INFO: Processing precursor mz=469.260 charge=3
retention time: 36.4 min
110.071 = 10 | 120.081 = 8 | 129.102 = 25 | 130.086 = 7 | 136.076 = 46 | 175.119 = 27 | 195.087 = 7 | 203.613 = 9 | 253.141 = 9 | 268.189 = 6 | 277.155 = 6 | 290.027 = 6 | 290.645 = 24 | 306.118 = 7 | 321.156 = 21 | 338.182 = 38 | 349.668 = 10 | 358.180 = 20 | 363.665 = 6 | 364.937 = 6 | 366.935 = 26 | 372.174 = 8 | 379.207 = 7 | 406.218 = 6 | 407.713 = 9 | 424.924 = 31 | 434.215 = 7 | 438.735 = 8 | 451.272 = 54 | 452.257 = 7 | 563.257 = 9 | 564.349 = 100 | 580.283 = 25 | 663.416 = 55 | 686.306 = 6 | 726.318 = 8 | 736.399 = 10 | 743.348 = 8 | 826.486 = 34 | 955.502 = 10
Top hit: KQGHEYVILYR
Probability: 0.99
Runners-up: -
Chemical formula: C65H100N18O17
Share of listed intensity explained: 70%
Backbone bonds with an ion: 6 of 10
Organism: Homo sapiens
Measured neutral mass: 1404.758 Da
Residues the ladder does not order: K1-E5
Fragment assignments:
imm H 110.07
b_2-H2O++ 120.08
imm Y 136.08
y_1 175.12
int. GH 195.09
int. LY 277.16
b_5++ 290.65
y_2-NH3 321.16
y_2 338.18
b_6-NH3++ 363.67
b_6++ 372.17
b_4-NH3 434.22
y_3 451.27
b_5-NH3 563.26
y_4 564.35
b_5 580.28
y_5 663.42
b_6-NH3 726.32
b_6 743.35
y_6 826.49
b_8 955.50

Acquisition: In terms of species, the sample is from Homo sapiens. The digesting enzyme was trypsin. Tandem mass spectra were obtained by HCD.